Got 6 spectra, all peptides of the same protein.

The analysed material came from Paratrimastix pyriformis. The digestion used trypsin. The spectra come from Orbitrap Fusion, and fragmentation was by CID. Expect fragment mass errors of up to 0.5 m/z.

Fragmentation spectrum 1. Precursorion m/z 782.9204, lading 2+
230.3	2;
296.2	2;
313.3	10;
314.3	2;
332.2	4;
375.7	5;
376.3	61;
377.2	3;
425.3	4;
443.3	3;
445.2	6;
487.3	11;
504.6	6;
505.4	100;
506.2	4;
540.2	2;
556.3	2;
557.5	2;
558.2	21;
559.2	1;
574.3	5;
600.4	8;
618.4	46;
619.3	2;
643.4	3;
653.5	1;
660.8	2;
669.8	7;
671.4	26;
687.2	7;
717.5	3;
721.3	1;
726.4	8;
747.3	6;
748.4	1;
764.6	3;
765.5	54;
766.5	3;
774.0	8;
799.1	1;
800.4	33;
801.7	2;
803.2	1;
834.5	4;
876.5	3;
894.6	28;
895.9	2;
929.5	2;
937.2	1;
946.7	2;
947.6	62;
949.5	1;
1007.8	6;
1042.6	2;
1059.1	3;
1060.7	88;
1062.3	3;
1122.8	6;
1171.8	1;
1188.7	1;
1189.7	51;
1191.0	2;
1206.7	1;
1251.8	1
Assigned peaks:
296.2 → b(3)-H2O
376.3 → y(1)
377.2 → y(1) M+1
425.3 → b(4)-H2O
443.3 → b(4)
487.3 → y(2)-H2O
505.4 → y(2)
506.2 → y(2) M+1
558.2 → b(5)
559.2 → b(5) M+1
600.4 → y(3)-H2O
618.4 → y(3)
619.3 → y(3) M+1
643.4 → a(6)
671.4 → b(6)
717.5 → y(10)-H2O 2+
726.4 → y(10) 2+
765.5 → y(4)
766.5 → y(4) M+1
774.0 → prec-H2O 2+
800.4 → b(7)
876.5 → y(5)-H2O
894.6 → y(5)
929.5 → b(8)-H2O
947.6 → b(8)
1007.8 → y(6)
1042.6 → b(9)-H2O
1060.7 → b(9)
1122.8 → y(7)
1189.7 → b(10)
Peptide call: [Acetyl]-ALSEDLEFLEK[TMT6plex] (confidence 0.99)

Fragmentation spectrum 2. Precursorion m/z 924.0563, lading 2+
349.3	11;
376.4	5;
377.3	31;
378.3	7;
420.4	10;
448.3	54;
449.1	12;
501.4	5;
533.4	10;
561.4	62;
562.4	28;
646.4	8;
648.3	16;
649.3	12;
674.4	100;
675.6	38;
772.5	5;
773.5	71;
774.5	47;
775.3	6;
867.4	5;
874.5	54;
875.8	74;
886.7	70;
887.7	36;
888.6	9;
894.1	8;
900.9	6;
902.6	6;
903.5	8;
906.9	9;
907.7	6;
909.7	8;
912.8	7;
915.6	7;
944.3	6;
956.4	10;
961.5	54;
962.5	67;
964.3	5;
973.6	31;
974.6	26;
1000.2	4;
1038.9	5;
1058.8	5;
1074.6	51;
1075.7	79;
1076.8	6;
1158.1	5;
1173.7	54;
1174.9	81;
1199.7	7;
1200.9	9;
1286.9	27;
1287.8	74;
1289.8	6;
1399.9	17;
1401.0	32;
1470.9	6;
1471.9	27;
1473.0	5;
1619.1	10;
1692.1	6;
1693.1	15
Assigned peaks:
349.3 → a(1)
377.3 → b(1)
378.3 → b(1) M+1
420.4 → a(2)
448.3 → b(2)
449.1 → b(2) M+1
501.4 → y(5)
533.4 → a(3)
561.4 → b(3)
562.4 → b(3) M+1
646.4 → a(4)
648.3 → y(6)
674.4 → b(4)
675.6 → b(4) M+1
773.5 → b(5)
874.5 → y(8)
886.7 → b(6)
887.7 → b(6) M+1
961.5 → y(9)
973.6 → b(7)
1074.6 → y(10)
1173.7 → y(11)
1199.7 → b(9)
1286.9 → y(12)
1399.9 → y(13)
1470.9 → y(14)
Peptide call: [TMT6plex]-FAILVLSPEFGAVVR (confidence 0.99)

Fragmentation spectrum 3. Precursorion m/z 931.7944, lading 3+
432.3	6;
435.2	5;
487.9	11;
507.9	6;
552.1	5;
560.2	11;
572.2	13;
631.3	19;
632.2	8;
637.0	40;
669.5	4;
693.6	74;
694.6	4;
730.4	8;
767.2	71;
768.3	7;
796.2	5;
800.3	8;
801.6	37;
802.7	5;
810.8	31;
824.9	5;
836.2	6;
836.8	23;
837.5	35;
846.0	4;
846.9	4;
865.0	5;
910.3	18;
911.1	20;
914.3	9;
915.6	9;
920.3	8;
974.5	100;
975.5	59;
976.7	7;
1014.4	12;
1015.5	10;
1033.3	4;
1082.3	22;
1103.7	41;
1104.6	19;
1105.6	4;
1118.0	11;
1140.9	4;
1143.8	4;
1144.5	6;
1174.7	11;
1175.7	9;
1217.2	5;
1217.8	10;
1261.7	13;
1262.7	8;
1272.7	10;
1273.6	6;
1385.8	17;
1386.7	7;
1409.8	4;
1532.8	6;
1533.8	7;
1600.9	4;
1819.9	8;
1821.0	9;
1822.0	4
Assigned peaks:
432.3 → y(4)
487.9 → y(9) 2+
560.2 → y(5)
631.3 → y(6) or y(12) 2+
637.0 → b(8) 2+
669.5 → b(3)
693.6 → b(9) 2+
730.4 → y(7)
767.2 → b(10) 2+
800.3 → b(4)
801.6 → b(11)-H2O 2+
810.8 → b(11) 2+
846.0 → b(12) 2+
910.3 → b(13) 2+
915.6 → b(5)
974.5 → y(9)
975.5 → y(9) M+1
1014.4 → b(6)
1015.5 → b(6) M+1
1082.3 → b(16) 2+
1103.7 → y(10)
1104.6 → y(10) M+1
1118.0 → b(17) 2+
1143.8 → b(7)
1174.7 → y(11)
1175.7 → y(11) M+1
1217.2 → b(19) 2+
1261.7 → y(12)
1262.7 → y(12) M+1
1272.7 → b(8)
1273.6 → b(8) M+1
1385.8 → b(9)
1386.7 → b(9) M+1
1532.8 → b(10)
1819.9 → b(13)
1821.0 → b(13) M+1
Peptide call: [TMT6plex]-YYLMDVEELFSAEPFVAQAGER (confidence 0.99)

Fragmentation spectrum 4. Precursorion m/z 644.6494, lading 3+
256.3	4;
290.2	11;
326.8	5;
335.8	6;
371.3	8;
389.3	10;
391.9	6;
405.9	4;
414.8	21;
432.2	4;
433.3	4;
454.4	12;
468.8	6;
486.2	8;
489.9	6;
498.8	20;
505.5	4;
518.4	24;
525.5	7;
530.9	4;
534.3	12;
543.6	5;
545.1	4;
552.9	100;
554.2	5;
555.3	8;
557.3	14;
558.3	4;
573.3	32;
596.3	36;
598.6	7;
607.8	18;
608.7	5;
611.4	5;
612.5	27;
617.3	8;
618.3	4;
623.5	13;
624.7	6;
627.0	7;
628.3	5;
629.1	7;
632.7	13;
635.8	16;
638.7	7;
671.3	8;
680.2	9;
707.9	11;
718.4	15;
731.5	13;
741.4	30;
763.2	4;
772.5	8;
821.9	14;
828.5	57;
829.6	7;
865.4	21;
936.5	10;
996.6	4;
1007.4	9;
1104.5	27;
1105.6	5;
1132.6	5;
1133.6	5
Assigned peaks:
290.2 → y(2)
371.3 → y(3)-H2O or b(6) 2+
389.3 → y(3)
414.8 → b(7) 2+
433.3 → y(7) 2+
454.4 → b(8)-H2O 2+
468.8 → y(8) 2+
486.2 → b(3)
489.9 → b(9)-H2O 2+
498.8 → b(9) 2+
518.4 → y(4)
525.5 → b(10)-H2O 2+
534.3 → b(10) 2+
552.9 → y(10) 2+
555.3 → b(4)-H2O
573.3 → b(4)
596.3 → y(11) 2+
607.8 → b(11) 2+
671.3 → y(13)-H2O 2+
680.2 → y(13) 2+
707.9 → b(13) 2+
718.4 → y(6)
741.4 → b(6)
772.5 → b(14) 2+
821.9 → b(15) 2+
828.5 → b(7)
829.6 → b(7) M+1
865.4 → y(7)
936.5 → y(8)
996.6 → b(9)
1007.4 → y(9)
1104.5 → y(10)
1105.6 → y(10) M+1
Peptide call: [TMT6plex]-GAQSPASPAAM[Oxidation]AEEVDR (confidence 0.99)

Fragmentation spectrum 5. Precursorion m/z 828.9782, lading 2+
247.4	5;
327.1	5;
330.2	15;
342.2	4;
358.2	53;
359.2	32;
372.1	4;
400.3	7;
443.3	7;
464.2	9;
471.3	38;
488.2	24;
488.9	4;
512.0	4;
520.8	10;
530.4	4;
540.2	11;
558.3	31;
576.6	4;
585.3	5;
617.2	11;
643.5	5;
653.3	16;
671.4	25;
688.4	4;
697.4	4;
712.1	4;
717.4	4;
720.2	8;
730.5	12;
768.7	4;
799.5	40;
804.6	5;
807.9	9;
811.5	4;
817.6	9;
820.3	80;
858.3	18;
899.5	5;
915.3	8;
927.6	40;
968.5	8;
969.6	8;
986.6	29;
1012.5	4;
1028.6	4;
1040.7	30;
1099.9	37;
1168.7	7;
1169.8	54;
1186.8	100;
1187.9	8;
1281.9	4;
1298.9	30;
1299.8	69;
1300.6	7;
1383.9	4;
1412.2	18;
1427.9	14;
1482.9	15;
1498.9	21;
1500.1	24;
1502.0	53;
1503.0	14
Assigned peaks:
330.2 → a(1)
342.2 → y(3)-NH3
358.2 → b(1)
443.3 → a(2)
471.3 → b(2)
488.2 → y(4)
530.4 → a(3)
540.2 → b(3)-H2O
558.3 → b(3)
617.2 → y(5)
643.5 → a(4)
653.3 → b(4)-H2O
671.4 → b(4)
730.5 → y(6)
799.5 → b(5)
820.3 → prec-H2O 2+
858.3 → y(7)
899.5 → a(6)
927.6 → b(6)
968.5 → y(8)-H2O
969.6 → y(8)-NH3
986.6 → y(8)
1040.7 → b(7)
1099.9 → y(9)
1168.7 → y(10)-H2O
1169.8 → b(8)
1186.8 → y(10)
1187.9 → y(10) M+1
1298.9 → b(9)
1299.8 → y(11)
1383.9 → a(10)
1482.9 → b(11)
Peptide call: [TMT6plex]-QLSLQQLEELAR (confidence 0.99)

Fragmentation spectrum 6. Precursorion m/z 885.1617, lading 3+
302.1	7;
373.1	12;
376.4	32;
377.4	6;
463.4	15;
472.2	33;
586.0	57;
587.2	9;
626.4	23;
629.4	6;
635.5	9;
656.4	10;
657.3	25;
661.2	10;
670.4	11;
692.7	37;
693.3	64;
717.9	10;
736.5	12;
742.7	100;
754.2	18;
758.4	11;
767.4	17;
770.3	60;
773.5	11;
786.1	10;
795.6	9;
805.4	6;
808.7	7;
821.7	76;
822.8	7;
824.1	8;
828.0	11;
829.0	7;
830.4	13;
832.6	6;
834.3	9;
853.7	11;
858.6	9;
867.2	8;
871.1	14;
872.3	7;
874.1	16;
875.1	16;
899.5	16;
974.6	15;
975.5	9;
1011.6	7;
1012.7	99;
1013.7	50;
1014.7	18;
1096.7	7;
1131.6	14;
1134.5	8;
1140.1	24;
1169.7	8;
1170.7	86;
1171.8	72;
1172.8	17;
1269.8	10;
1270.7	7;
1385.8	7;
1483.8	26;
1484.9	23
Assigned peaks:
376.4 → y(1)
377.4 → y(1) M+1
463.4 → y(2)
586.0 → y(9) 2+
626.4 → y(3)
635.5 → y(10) 2+
657.3 → b(10) 2+
693.3 → b(11) 2+
742.7 → b(12) 2+
773.5 → y(4)
821.7 → y(14) 2+
830.4 → y(5)
875.1 → b(15)-H2O 2+
899.5 → b(6)
974.6 → y(7)
975.5 → y(7) M+1
1012.7 → b(7)
1013.7 → b(7) M+1
1140.1 → b(20) 2+
1170.7 → y(9)
1171.8 → y(9) M+1
1269.8 → y(10)
1270.7 → y(10) M+1
1483.8 → b(12)
1484.9 → b(12) M+1
Peptide call: [TMT6plex]-LDVLTQIPM[Oxidation]GAVPVSGGFYSK[TMT6plex] (confidence 0.99)

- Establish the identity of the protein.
  Actin-binding protein F (PAPYR_115, A0ABQ8UXR4).